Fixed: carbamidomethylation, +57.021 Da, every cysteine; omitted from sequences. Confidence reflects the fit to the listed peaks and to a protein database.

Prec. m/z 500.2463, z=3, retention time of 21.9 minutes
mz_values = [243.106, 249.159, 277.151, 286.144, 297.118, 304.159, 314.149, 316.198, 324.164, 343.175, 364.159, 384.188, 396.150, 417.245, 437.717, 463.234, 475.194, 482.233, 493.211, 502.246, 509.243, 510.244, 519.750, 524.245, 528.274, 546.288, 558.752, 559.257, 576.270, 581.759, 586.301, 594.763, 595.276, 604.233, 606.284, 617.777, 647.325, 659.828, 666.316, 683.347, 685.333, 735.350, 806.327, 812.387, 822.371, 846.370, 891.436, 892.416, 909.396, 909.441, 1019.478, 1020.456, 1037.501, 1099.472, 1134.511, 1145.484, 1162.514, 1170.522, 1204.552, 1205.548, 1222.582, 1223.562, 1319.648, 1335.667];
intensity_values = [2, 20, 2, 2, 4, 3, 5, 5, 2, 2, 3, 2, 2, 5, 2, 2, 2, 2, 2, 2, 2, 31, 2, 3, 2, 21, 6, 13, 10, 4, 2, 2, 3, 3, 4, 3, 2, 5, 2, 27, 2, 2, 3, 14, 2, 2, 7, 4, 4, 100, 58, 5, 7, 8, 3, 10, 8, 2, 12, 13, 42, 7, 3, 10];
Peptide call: YLANQPEHELER (99%)
Calculated mass: 1497.7212 Da; Precursor mass error: -2.8 ppm; Share of listed intensity explained: 72%; Bonds covered: 10 of 11; Taxon: Caulobacter vibrioides
Matched peaks:
304.159: y2 +ER
417.245: y3 +L
546.288: y4 +E
683.347: y5 +H
812.387: y6 +E
909.441: y7 +P
1037.501: y8 +Q
576.270: y9 2+ +N
1222.582: y10 +A
1335.667: y11 +L
277.151: b2 +YL
528.274: y4-H2O
666.316: y5-NH3
891.436: y7-H2O
892.416: y7-NH3
1019.478: y8-H2O
510.244: y8-H2O 2+
1134.511: y9-NH3
1205.548: y10-NH3
659.828: y11-NH3 2+
249.159: a2
243.106: internal NQ
364.159: internal PEH
396.150: internal EHE
606.284: internal PEHEL

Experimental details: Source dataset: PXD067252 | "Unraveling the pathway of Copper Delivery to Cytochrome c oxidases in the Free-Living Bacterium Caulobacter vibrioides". The sample is from Caulobacter vibrioides NA1000. Protein digestion was performed with trypsin. Which instrument? timsTOF Pro.